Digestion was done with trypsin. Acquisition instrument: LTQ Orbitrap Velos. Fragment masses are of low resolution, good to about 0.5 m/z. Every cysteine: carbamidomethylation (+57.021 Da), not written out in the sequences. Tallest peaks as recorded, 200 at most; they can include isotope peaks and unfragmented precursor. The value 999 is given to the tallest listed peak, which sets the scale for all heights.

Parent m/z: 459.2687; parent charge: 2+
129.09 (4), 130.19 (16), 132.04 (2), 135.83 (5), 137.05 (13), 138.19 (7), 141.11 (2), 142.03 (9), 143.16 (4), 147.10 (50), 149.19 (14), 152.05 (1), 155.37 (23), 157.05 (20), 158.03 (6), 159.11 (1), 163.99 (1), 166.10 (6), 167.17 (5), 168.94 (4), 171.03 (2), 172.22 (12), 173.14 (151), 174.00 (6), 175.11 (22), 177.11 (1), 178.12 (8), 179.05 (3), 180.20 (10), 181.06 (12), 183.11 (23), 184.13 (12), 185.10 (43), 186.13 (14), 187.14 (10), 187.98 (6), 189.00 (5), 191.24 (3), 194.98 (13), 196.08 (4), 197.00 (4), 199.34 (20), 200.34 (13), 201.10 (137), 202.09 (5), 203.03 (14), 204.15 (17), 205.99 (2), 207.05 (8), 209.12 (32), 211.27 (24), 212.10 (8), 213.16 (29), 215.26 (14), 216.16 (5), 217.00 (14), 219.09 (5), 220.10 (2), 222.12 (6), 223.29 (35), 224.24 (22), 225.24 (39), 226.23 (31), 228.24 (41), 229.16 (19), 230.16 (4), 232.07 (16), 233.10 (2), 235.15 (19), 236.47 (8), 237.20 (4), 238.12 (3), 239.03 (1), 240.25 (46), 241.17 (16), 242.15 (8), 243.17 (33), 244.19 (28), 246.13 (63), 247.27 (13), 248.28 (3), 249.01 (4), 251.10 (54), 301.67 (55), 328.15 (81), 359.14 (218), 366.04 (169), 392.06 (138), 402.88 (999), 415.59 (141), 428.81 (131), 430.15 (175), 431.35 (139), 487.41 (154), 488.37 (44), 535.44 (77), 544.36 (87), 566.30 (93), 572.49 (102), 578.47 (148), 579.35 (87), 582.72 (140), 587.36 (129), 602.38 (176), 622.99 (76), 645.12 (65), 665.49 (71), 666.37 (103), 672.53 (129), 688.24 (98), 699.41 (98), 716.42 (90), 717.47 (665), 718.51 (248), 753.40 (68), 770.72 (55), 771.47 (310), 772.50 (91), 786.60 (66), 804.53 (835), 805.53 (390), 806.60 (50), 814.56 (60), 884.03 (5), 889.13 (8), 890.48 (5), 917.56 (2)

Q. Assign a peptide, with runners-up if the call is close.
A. ISDDKIVK
Probability correct: 0.99
Alternative assignments: none in contention

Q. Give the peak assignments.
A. y1 at 147.10, y2 at 246.13, y4 at 487.41, y5 at 602.38, y6 at 717.47, y7 at 804.53, y7++ at 402.88, b2 at 201.10, b6 at 672.53, b7 at 771.47, y2-H2O at 228.24, y6-H2O at 699.41, y7-H2O at 786.60, b2-H2O at 183.11, b7-H2O at 753.40, a2 at 173.14, y3 or y6++ at 359.14, y4 M+1 at 488.37, y6 M+1 at 718.51, b7 M+1 at 772.50, y7 M+1 at 805.53

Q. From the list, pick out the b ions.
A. b2, b6 and b7.